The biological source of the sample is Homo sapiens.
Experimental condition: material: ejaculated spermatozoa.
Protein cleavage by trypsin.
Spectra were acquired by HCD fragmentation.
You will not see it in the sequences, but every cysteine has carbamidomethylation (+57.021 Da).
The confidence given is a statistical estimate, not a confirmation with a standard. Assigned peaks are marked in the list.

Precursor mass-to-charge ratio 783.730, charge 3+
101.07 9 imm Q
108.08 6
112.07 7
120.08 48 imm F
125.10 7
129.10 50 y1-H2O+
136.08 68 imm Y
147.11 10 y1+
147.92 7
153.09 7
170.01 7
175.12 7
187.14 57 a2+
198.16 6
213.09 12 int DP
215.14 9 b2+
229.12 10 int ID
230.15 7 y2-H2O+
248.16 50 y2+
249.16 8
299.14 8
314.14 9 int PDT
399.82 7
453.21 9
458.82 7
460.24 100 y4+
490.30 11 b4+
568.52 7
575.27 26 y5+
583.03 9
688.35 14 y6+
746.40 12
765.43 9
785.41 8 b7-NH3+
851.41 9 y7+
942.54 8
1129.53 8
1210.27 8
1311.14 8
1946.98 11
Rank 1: TIKFPSQGTIFDYYIDPDTK
Confidence: probable
Elemental formula: C110H161N23O34
Cleavages seen: 8 of 19
From protein: Dynein axonemal heavy chain 17 (DNAH17, Q9UFH2)
Organism: Homo sapiens
Residues the ladder does not order: T1-I2, K3-F4, P5-Y13, P17-D18